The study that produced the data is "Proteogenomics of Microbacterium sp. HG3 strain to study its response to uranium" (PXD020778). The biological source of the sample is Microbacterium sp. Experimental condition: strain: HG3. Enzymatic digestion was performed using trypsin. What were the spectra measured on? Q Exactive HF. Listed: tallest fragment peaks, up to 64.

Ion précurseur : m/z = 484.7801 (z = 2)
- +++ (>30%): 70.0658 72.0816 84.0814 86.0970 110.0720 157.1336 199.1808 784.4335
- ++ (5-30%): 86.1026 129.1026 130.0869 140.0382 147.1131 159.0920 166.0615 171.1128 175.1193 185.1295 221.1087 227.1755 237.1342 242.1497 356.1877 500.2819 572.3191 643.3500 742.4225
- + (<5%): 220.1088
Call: AIGAGVPVER
Confidence: 90%
Molecular formula: C42H73N13O13 | Theoretical neutral mass: 967.5451 Da | Precursor error: +0.6 ppm | Cleavages seen: 4 of 9 | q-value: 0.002 | Residues whose order the peaks leave open: A1-I2, A4-V6, P7-E9
Peak annotations: 175.1193: y1 | 500.2819: y4 | 784.4335: y8 | 185.1295: b2 | 242.1497: b3 | 157.1336: a2 | 171.1128: IG internal | 70.0658: immonium P | 72.0816: immonium V | 86.0970: immonium L/I